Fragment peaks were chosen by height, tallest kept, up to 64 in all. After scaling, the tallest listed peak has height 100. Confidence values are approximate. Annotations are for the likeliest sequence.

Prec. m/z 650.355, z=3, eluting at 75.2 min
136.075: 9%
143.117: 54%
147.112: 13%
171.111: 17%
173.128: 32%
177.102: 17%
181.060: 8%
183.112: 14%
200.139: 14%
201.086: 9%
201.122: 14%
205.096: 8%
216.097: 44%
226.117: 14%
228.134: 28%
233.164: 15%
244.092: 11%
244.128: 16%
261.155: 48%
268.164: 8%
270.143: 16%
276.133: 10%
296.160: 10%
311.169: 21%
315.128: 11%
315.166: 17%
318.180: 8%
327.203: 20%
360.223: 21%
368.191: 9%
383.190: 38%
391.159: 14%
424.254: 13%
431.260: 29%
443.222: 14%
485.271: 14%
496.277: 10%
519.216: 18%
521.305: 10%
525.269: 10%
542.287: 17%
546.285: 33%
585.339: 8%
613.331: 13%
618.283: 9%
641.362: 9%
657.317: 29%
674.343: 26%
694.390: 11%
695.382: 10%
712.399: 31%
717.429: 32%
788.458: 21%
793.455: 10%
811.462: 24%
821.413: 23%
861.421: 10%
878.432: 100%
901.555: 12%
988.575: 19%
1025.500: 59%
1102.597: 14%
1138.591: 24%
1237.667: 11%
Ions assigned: 147.112 [y(1) +K] | 261.155 [y(2) +N] | 360.223 [y(3) +V] | 431.260 [y(4) +A] | 546.285 [y(5) +D] | 674.343 [y(6) +Q] | 821.413 [y(7) +F] | 878.432 [y(8) +G] | 1025.500 [y(9) +F] | 1138.591 [y(10) +L] | 1237.667 [y(11) +V] | 171.111 [b(2) +GI] | 485.271 [b(5) +SQV] | 613.331 [b(6) +Q] | 712.399 [b(7) +V] | 811.462 [b(8) +V] | 244.128 [y(2)-NH3] | 657.317 [y(6)-NH3] | 368.191 [b(4)-H2O] | 694.390 [b(7)-H2O] | 793.455 [b(8)-H2O] | 143.117 [a(2)] | 173.128 [int(IS-CO)] | 177.102 [int(FG-CO)] | 183.112 [int(IS-H2O)] | 200.139 [int(QV-CO)] | 201.122 [int(IS)] | 205.096 [int(FG)] | 216.097 [int(SQ)] | 228.134 [int(QV)] | 244.092 [int(QD)] | 276.133 [int(FQ)] | 315.128 [int(QDA)] | 315.166 [int(SQV)] | 318.180 [int(LFG)] | 327.203 [int(VQV)] | 391.159 [int(FQD)] | 443.222 [int(SQVQ)]
Possible peptides:
1. GISQVQVVLFGFQDAVNK (99%)
Modified residues: none
Formula: C89H141N23O26
Calculated monoisotopic mass: 1948.0418 Da
Backbone bonds with an ion: 14 of 17
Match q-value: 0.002
Taxon: Canis lupus
Measured neutral mass: 1948.043 Da
Specificity: one end was not made by the enzyme
Order not shown by the fragments: G1-I2, S3-V5

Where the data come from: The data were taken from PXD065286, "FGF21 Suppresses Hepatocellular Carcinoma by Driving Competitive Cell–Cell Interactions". The sample was taken from Canis lupus familiaris. The study asks how oncogenic hepatocytes trigger cell competition through FGF21, and whether S-nitrosylation of ASK1 drives this. This proteomics run maps S-nitrosylated cysteines on FLAG-tagged canine ASK1 from MDCK cells after tetracycline-induced Scrib knockdown. The sample: strain: MDCK; material: cells; genotype: FLAG-tagged ASK1 stable expression with tetracycline-inducible Scrib shRNA; extract: biotin switch, anti-FLAG immunoprecipitation of ASK1, trypsin digest. Digestion was done with trypsin. Which instrument? Q Exactive.